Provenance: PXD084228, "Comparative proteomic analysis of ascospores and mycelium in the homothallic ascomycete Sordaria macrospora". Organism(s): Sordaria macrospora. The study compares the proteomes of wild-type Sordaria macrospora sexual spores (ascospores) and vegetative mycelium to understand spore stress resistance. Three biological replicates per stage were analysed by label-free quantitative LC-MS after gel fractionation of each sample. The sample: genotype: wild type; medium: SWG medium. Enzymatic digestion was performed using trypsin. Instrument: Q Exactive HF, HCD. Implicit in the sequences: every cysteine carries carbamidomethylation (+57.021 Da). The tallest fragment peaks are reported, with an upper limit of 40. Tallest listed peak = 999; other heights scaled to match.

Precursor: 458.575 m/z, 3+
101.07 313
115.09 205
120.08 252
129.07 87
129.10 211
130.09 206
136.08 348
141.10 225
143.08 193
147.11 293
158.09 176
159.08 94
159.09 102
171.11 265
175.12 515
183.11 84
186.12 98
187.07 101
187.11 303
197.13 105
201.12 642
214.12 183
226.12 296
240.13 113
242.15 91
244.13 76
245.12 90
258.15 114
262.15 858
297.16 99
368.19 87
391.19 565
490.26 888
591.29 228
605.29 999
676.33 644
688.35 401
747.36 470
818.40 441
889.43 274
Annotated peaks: a2 101.07, int(AA-CO) 115.09, b2 129.07, int(AA) 143.08, y1-NH3 158.09, int(AD-CO) 159.08, int(LG) 171.11, y1 175.12, int(AD) 187.07, int(SV) 187.11, int(AAA) 214.12, int(GSV-H2O) 226.12, int(LGS-H2O) 240.13, b3 242.15, int(GSV) 244.13, y2-NH3 245.12, int(LGS) 258.15, y2 262.15, b5-H2O 368.19, y3 391.19, y4 490.26, y5 605.29, y6 676.33, y7 747.36, y8 818.40, y9 889.43
Candidate peptides:
1. GALGSVAAAADVESR (0.99)
Elemental formula: C56H96N18O22 | Calculated monoisotopic mass: 1372.6947 Da | Share of listed intensity explained: 72% | Bonds covered: 11 of 14 | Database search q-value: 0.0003 | Protein match: Eukaryotic translation initiation factor 3 subunit F (SMACR_02708, A0A8S9A052) | Order not fixed by the main ion series: G1-A2, G4-V6